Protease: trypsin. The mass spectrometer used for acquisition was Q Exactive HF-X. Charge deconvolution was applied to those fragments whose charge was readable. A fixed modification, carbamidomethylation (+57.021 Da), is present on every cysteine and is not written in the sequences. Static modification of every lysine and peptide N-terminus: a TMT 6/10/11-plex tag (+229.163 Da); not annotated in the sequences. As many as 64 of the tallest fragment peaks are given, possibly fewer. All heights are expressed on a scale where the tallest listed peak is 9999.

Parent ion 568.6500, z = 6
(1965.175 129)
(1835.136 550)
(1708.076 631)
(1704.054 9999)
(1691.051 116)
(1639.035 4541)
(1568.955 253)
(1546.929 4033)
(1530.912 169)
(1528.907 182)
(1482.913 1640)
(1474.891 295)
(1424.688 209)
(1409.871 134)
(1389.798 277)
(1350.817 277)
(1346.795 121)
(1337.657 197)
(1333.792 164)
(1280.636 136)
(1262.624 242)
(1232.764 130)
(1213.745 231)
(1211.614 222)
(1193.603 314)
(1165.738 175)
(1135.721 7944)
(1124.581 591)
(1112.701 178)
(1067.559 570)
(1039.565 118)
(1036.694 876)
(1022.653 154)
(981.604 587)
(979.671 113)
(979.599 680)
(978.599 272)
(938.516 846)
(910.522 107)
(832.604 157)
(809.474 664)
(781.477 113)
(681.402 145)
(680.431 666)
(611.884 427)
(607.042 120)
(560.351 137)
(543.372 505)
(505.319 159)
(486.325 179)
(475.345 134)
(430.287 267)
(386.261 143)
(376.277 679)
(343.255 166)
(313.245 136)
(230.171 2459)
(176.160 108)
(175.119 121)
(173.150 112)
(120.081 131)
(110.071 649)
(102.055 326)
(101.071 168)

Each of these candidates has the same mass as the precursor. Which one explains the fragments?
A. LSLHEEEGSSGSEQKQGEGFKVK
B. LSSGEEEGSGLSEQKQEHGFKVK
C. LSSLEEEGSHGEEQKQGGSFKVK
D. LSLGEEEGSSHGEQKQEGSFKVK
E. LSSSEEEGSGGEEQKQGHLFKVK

A (LSLHEEEGSSGSEQKQGEGFKVK). b and y ions matched in the spectrum: 19 for A, 7 for B, 6 for C, 7 for D and 6 for E.

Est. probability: 99%
Assignments:
intact tag: 230.171
y5: 1036.694
b6: 938.516
y1: 376.277
b4: 680.431
b5: 809.474
Imm-H: 110.071
y9: 1708.076
b8: 1124.581
b7: 1067.559
b3: 543.372
y7^2: 611.884
Imm-E: 102.055
b9-18: 1193.603
y8: 1350.817
b2: 430.287
b9: 1211.614
b12-18: 1424.688
b11-18: 1337.657
y6: 1165.738
Imm-Q: 101.071
b1: 343.255
y8-17: 1333.792
y3: 832.604
b10-18: 1280.636
y2: 475.345
Imm-F: 120.081
y11: 1965.175
a7: 1039.565
y9-17: 1691.051
a5: 781.477
y4: 979.671
a6: 910.522